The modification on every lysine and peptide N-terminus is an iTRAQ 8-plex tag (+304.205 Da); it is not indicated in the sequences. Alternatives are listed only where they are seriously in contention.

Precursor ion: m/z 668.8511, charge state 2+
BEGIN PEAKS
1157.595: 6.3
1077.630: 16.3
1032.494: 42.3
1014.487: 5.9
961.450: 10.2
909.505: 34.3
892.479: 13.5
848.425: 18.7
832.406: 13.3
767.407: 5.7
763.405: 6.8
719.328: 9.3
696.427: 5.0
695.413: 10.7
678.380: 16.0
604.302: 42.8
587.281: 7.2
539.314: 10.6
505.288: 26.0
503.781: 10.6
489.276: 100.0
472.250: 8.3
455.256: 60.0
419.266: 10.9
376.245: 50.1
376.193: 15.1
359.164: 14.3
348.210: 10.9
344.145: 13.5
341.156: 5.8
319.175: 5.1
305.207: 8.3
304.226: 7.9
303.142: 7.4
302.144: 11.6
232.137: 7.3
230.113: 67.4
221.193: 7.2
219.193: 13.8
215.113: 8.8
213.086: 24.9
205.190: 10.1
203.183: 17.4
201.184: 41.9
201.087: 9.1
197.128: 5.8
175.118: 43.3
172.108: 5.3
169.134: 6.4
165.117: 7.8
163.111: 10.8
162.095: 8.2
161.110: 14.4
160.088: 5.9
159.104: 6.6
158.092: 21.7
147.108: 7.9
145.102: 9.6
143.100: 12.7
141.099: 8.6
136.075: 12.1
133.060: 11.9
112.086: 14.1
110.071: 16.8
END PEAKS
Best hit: AEIDDIGSGR - 0.99
Mods: only the fixed ones; Molecular formula: C48[13C]7H93N16[15N]O21; Source protein: Glycine cleavage system P protein (GDCP, B7G5Z8); Protein's organism: Phaeodactylum tricornutum; Observed mass: 1335.688 Da
Annotated peaks: 112.09 = R-17 immonium, 158.09 = y1-17, 175.12 = y1, 215.11 = y2-17, 232.14 = y2, 302.14 = y3-17, 319.18 = y3, 344.15 = int(IDD), 359.16 = y4-17, 376.19 = y4, 376.25 = b1, 472.25 = y5-17, 489.28 = y5, 505.29 = b2, 587.28 = y6-17, 604.30 = y6, 719.33 = y7, 832.41 = y8, 848.43 = b5, 961.45 = y9

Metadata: This sample is of Phaeodactylum tricornutum origin. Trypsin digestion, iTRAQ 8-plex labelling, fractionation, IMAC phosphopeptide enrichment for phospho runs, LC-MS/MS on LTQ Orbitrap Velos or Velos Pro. Experimental condition: material: cells. Digested with trypsin. For these measurements the instrument was LTQ Orbitrap Velos.